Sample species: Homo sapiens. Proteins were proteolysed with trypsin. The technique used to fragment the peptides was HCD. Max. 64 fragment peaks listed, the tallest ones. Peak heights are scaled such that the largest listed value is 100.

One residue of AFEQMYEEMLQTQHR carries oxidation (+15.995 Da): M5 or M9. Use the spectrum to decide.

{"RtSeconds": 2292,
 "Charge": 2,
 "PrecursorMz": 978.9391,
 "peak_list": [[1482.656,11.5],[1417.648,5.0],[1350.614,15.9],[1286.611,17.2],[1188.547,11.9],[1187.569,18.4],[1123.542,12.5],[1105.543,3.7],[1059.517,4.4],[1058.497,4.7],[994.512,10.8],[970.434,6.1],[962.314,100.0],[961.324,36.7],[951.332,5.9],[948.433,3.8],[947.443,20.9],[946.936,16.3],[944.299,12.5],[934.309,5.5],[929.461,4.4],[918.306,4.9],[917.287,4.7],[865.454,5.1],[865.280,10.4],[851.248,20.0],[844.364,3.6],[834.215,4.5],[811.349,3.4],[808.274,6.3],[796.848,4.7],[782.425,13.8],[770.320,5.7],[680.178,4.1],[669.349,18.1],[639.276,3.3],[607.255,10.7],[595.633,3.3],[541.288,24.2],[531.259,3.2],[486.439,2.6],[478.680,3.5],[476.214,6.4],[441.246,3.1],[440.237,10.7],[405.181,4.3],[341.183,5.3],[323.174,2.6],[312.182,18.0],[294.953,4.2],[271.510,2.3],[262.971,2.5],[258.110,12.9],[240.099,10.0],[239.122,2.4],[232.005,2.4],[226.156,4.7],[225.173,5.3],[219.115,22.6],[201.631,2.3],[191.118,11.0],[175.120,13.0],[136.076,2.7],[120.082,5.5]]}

The peptide is AFEQMYEEM(+15.99)LQTQHR; the site is M9. ion(s): b(5) at 607.255, y(9) at 1187.569 and y(10) at 1350.614 | fits: M9 | does not fit: M5.

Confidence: 99%
Peaks accounted for: 541.29 = y(4), 219.12 = b(2), 947.44 = precursor-CH4SO++ iso1, 1187.57 = y(9), 669.35 = y(5), 312.18 = y(2), 1286.61 = y(10)-CH4SO, 946.94 = precursor-CH4SO++, 1350.61 = y(10), 782.43 = y(6), 175.12 = y(1), 191.12 = a(2), 994.51 = y(8)-CH4SO, 440.24 = y(3), 607.26 = b(5), 476.21 = b(4), 970.43 = precursor-NH3++, 770.32 = b(6), 120.08 = F immonium, 1417.65 = y(11)-CH4SO, 1058.50 = y(8), 796.85 = y(12)-NH3++, 929.46 = y(7), 405.18 = FEQ internal, 136.08 = Y immonium